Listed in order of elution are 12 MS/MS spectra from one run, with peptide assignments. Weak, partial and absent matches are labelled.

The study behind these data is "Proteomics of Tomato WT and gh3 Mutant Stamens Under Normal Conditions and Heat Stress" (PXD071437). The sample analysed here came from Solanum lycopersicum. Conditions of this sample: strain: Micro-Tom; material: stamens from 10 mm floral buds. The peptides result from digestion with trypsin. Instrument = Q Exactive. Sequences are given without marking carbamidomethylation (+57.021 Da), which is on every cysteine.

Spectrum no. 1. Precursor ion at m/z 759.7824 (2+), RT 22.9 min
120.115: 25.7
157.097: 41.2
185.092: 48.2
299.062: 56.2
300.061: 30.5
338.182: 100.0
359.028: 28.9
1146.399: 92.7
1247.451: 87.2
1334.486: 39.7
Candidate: SPSTGCSDNCDYR
Match probability: 0.90
Other candidates: none
Fragment annotation:
- 338.18: y2
- 1146.40: y9
- 1247.45: y10
- 1334.49: y11
- 185.09: b2
- 157.10: a2

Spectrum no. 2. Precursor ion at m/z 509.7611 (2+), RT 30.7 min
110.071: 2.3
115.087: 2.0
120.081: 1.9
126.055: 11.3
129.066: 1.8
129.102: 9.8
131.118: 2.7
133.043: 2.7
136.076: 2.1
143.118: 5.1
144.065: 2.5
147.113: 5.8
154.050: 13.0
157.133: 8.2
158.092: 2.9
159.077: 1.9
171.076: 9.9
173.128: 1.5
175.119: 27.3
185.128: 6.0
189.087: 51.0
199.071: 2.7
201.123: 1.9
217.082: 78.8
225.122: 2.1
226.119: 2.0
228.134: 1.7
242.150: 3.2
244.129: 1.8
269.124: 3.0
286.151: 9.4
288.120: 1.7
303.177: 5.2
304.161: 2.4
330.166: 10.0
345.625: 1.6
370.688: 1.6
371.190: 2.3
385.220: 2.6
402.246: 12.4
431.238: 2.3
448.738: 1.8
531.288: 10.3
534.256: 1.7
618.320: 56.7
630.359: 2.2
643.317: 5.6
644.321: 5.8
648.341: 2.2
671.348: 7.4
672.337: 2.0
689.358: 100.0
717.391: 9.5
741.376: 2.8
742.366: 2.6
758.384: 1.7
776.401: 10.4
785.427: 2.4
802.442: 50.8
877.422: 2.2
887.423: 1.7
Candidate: SEIASEVQR
Match probability: 0.99
Other candidates: none
Fragment annotation:
- 175.12: y1
- 303.18: y2
- 402.25: y3
- 531.29: y4
- 618.32: y5
- 689.36: y6
- 802.44: y7
- 217.08: b2
- 330.17: b3
- 158.09: y1-NH3
- 286.15: y2-NH3
- 385.22: y3-NH3
- 671.35: y6-H2O
- 672.34: y6-NH3
- 199.07: b2-H2O
- 189.09: a2
- 157.13: internal IA-CO
- 159.08: internal AS
- 185.13: internal IA
- 228.13: internal VQ
- 288.12: internal ASE

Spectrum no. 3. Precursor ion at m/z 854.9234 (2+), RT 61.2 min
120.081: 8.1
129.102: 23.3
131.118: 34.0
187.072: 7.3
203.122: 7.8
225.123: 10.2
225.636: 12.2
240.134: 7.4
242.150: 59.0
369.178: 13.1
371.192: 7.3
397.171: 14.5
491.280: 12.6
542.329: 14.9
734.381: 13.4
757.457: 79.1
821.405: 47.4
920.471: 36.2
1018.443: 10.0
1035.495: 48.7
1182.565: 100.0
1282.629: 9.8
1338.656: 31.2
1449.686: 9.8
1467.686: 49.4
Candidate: IQEGVFDVSNESSGIK
Match probability: 0.99
Other candidates: none
Fragment annotation:
- 491.28: y5
- 821.41: y8
- 920.47: y9
- 1035.50: y10
- 1182.57: y11
- 1338.66: y13
- 1467.69: y14
- 242.15: b2
- 371.19: b3
- 129.10: y1-H2O
- 1449.69: y14-H2O
- 225.12: b2-NH3
- 187.07: internal EG
- 120.08: imm. F

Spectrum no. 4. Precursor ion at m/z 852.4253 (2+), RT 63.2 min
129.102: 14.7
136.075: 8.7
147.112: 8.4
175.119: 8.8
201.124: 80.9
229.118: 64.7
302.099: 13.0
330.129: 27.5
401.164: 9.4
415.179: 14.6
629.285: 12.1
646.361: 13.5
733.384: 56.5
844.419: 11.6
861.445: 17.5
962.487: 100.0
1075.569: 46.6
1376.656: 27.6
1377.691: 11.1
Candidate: DIVDDALTQSAQNSVK
Match probability: 0.99
Other candidates: none
Fragment annotation:
- 147.11: y1
- 646.36: y6
- 733.38: y7
- 861.45: y8
- 962.49: y9
- 1075.57: y10
- 1376.66: y13
- 229.12: b2
- 629.29: b6
- 129.10: y1-H2O
- 844.42: y8-NH3
- 201.12: a2
- 302.10: internal DDA
- 330.13: internal VDD
- 401.16: internal VDDA
- 415.18: internal DDAL

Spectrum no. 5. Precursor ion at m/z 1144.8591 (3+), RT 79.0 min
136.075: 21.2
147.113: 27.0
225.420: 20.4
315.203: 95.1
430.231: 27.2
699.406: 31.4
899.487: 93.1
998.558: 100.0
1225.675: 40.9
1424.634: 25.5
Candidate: VKEAEWEM(ox)GYNAM(ox)TDQYENLVEAGVIDPAK
Match probability: 0.90
Other candidates: none
Fragment annotation:
- 147.11: y1
- 315.20: y3
- 430.23: y4
- 699.41: y7
- 899.49: y9
- 998.56: y10
- 1225.68: y12
- 1424.63: b12
- 136.08: imm. Y

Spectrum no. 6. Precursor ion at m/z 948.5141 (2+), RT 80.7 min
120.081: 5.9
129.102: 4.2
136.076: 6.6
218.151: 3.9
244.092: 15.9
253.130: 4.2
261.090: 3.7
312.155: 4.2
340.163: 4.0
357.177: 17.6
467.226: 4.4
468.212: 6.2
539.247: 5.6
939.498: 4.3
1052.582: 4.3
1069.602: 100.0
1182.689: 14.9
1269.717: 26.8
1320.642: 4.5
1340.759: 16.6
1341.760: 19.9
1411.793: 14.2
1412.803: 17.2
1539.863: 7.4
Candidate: QDIQAASIPVVLVENSGR
Match probability: 0.90
Other candidates: none
Fragment annotation:
- 1069.60: y10
- 1182.69: y11
- 1269.72: y12
- 1340.76: y13
- 1411.79: y14
- 1539.86: y15
- 244.09: b2
- 357.18: b3
- 1052.58: y10-NH3
- 467.23: b4-H2O
- 468.21: b4-NH3
- 539.25: b5-NH3
- 939.50: precursor-H2O^2+
- 1341.76: y13 M+1
- 1412.80: y14 M+1

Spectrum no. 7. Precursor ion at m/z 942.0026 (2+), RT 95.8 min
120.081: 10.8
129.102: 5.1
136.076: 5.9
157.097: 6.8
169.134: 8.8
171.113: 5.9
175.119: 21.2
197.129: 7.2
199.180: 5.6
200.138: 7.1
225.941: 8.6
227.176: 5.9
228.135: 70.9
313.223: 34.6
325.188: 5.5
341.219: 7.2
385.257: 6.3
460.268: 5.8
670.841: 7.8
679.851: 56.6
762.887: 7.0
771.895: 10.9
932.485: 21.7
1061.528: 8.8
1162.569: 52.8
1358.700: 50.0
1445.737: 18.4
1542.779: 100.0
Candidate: IGGLPSPVTETEELVWR
Match probability: 0.99
Other candidates: none
Fragment annotation:
- 175.12: y1
- 460.27: y3
- 932.49: y7
- 1061.53: y8
- 1162.57: y9
- 1358.70: y11
- 679.85: y11^2+
- 1445.74: y12
- 1542.78: y13
- 771.90: y13^2+
- 171.11: b2
- 228.14: b3
- 341.22: b4
- 670.84: y11-H2O^2+
- 762.89: y13-H2O^2+
- 200.14: a3
- 313.22: a4
- 169.13: internal PV-CO
- 197.13: internal PV
- 325.19: internal GGLP

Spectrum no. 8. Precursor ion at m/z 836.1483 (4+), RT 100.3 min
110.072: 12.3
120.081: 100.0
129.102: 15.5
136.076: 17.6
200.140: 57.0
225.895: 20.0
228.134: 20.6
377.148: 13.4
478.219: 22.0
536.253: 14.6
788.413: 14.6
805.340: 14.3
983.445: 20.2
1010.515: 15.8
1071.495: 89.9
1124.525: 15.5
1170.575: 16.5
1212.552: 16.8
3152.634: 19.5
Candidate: NIDNFFAENEQLAFNPGHIVPGIYYSEDK
Match probability: 0.60
Other candidates: none
Fragment annotation:
- 478.22: y4
- 1071.50: y9
- 536.25: y9^2+
- 1170.58: y10
- 1010.52: y18^2+
- 228.13: b2
- 129.10: y1-H2O
- 805.34: b7-NH3
- 200.14: a2
- 377.15: internal DNF
- 110.07: imm. H
- 120.08: imm. F
- 136.08: imm. Y

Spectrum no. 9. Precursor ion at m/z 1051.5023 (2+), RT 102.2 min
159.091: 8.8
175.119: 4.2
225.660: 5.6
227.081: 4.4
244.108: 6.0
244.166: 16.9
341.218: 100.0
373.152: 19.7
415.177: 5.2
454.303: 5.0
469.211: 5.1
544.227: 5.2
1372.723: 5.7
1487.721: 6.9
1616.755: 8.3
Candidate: WGELEDDAEDLDFLLPPK
Match probability: 0.90
Other candidates: none
Fragment annotation:
- 244.17: y2
- 341.22: y3
- 454.30: y4
- 1487.72: y13
- 1616.76: y14
- 244.11: b2
- 373.15: b3
- 159.09: imm. W

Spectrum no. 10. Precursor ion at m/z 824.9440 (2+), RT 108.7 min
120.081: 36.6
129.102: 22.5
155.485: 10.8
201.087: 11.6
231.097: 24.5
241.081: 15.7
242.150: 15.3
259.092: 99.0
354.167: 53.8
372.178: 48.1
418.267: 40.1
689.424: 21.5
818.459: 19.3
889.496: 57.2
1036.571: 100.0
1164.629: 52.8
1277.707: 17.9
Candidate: EELLQFAESAITGLK
Match probability: 0.99
Other candidates: none
Fragment annotation:
- 418.27: y4
- 689.42: y7
- 818.46: y8
- 889.50: y9
- 1036.57: y10
- 1164.63: y11
- 1277.71: y12
- 259.09: b2
- 372.18: b3
- 129.10: y1-H2O
- 241.08: b2-H2O
- 354.17: b3-H2O
- 231.10: a2
- 201.09: internal AE
- 242.15: internal LQ
- 120.08: imm. F

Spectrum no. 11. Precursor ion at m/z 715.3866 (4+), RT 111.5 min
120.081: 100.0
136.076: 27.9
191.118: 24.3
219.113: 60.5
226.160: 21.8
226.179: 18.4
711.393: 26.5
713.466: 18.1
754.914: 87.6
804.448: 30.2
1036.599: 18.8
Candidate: FAESLLAAGYDLVSGGTENHLVLVNLR
Match probability: 0.60
Other candidates: none
Fragment annotation:
- 713.47: y6
- 711.39: y13^2+
- 754.91: y14^2+
- 804.45: y15^2+
- 219.11: b2
- 191.12: a2
- 120.08: imm. F
- 136.08: imm. Y

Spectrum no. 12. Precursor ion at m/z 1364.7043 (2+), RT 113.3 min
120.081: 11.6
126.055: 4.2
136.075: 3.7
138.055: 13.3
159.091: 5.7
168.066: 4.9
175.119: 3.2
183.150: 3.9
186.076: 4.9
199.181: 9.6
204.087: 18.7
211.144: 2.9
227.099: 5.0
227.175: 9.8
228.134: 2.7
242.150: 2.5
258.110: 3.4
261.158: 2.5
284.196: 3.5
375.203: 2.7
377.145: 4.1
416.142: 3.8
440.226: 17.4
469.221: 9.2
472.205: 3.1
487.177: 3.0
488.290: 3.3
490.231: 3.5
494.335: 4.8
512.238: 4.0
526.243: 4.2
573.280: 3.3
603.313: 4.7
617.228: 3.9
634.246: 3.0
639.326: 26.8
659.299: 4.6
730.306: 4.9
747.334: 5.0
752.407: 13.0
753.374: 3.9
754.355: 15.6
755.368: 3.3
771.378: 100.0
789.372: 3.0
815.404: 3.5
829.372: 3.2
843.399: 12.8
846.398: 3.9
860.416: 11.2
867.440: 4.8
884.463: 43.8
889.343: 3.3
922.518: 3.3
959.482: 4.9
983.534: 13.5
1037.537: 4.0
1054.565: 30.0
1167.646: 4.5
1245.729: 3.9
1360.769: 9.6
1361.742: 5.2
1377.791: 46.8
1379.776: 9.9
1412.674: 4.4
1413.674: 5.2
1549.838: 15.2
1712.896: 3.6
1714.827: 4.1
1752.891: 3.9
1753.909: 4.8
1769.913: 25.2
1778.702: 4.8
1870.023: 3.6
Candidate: ILFNDGEAVGYGDPLIAVLPSFHGIN
Match probability: 0.99
Other candidates: none
Fragment annotation:
- 440.23: y4
- 771.38: y7
- 884.46: y8
- 983.53: y9
- 1054.57: y10
- 1167.65: y11
- 1377.79: y13
- 1549.84: y15
- 1712.90: y16
- 1769.91: y17
- 227.18: b2
- 488.29: b4
- 603.31: b5
- 789.37: b7
- 860.42: b8
- 959.48: b9
- 228.13: y2-H2O
- 753.37: y7-H2O
- 754.36: y7-NH3
- 867.44: y8-NH3
- 1037.54: y10-NH3
- 1360.77: y13-NH3
- 1752.89: y17-NH3
- 843.40: b8-NH3
- 199.18: a2
- 183.15: internal PL-CO
- 211.14: internal PL
- 258.11: internal GEA
- 261.16: internal LF
- 284.20: internal IAV
- 375.20: internal LFN
- 377.15: internal FND
- 416.14: internal NDGE
- 469.22: internal PSFH
- 490.23: internal LFND
- 494.34: internal PLIAV
- 526.24: internal PSFHG
- 639.33: internal PSFHGI
- 120.08: imm. F
- 136.08: imm. Y
- 1753.91: y17-NH3 M+1